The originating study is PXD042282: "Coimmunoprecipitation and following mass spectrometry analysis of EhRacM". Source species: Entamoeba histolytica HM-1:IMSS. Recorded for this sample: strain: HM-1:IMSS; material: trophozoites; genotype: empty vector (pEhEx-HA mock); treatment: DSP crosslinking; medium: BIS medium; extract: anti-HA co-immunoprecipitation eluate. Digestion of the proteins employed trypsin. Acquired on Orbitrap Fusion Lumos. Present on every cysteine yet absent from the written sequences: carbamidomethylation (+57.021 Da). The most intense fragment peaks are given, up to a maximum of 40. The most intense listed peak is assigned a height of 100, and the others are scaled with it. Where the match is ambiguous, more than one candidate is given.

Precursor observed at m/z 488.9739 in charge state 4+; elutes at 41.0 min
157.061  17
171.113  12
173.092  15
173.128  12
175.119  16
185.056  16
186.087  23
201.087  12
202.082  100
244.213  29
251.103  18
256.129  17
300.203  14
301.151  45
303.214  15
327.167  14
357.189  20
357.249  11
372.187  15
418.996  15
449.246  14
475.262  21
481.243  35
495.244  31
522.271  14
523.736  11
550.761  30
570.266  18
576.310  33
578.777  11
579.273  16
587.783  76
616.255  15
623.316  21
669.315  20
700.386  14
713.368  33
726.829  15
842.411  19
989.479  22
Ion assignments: 303.214 = y2 +RK | 475.262 = y4 +GD | 576.310 = y5 +T | 713.368 = y6 +H | 357.189 = y6^2+ | 842.411 = y7 +E | 989.479 = y8 +F | 495.244 = y8^2+ | 587.783 = y10^2+ +GQ | 669.315 = y11^2+ +Y | 726.829 = y12^2+ +D | 202.082 = b2 +SN | 301.151 = b3 +V | 372.187 = b4 +A | 616.255 = b6 +ED | 550.761 = y9-NH3^2+ | 578.777 = y10-H2O^2+ | 579.273 = y10-NH3^2+ | 185.056 = b2-NH3 | 171.113 = internal VA | 173.092 = internal AE-CO | 186.087 = internal GQ | 201.087 = internal AE
Best hit: SNVAEDYGQFEHTGDRK (99%)
Modified residues: none | Formula: C82H121N25O31 | Intensity explained: 68% | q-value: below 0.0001 | From protein: Dynamin-like protein (EHI_052740, C4M3R5) | Residues: 71-87 | Organism: Entamoeba histolytica | Residues the ladder does not order: S1-N2, G8-Q9, G14-D15, R16-K17